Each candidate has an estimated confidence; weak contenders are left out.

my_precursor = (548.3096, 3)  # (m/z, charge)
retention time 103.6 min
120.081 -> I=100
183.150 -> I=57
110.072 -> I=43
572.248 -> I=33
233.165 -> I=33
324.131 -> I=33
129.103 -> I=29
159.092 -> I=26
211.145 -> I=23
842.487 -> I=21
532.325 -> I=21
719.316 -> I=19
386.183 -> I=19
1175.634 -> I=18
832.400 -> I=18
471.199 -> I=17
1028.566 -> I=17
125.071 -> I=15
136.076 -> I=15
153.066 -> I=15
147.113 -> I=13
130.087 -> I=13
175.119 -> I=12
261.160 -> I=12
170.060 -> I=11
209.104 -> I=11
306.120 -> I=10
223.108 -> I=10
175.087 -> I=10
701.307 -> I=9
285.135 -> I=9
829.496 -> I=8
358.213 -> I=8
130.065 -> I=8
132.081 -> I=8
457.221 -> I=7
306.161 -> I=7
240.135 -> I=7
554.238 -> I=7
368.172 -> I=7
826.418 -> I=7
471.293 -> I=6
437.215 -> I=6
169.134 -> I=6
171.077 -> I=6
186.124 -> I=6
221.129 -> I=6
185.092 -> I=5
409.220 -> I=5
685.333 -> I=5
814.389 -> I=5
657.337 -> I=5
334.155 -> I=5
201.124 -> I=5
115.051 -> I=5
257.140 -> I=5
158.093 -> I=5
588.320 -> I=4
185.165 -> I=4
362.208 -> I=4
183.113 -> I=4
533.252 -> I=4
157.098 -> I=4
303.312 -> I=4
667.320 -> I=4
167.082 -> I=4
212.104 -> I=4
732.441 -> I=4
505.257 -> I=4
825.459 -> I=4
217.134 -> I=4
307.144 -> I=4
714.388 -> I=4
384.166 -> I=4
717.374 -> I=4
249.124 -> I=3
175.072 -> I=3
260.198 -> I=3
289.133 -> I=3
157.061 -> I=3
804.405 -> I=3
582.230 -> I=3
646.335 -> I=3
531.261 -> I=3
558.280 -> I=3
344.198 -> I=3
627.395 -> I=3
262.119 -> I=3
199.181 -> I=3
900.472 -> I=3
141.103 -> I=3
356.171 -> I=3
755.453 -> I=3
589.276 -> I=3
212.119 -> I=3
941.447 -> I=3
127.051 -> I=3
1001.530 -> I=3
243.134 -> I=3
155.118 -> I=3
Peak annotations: y1 at 147.11, y2 at 260.20, y4 at 471.29, y5 at 627.40, y6 at 755.45, y7 at 842.49, y8 at 1028.57, y9 at 1175.63, y9++ at 588.32, y1-H2O at 129.10, y1-NH3 at 130.09, y7-NH3 at 825.46, b2-H2O at 127.05, b3-H2O at 240.14, internal-PIF at 358.21, internal-WSQR at 558.28, Imm-F at 120.08, Imm-W at 159.09
Rank 1: GSIPIFWSQRPNLK
Confidence: 0.99
Could also be: n/a
Modifications: none
Monoisotopic mass: 1641.8991 Da
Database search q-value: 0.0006
Protein match: Phosphatidylinositol-3-phosphatase SAC1 (Sacm1l, Q9EP69)
Protein positions: 258-271
Precursor neutral mass: 1641.907 Da
Residues whose order the peaks leave open: G1-I5, P11-N12

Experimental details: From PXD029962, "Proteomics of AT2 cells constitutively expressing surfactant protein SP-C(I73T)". organism=Mus musculus. AT2 cells isolated, proteins extracted by MPLEx, reduced, alkylated, trypsin digested, C18 desalted; nanoLC (70 cm C18) on Q Exactive HF-X, data-dependent HCD, label-free. Sample details: strain: C57BL/6J; material: isolated lung alveolar type 2 cells; genotype: wild type (WT/CreERT). The digestion used trypsin. Dissociation method: HCD.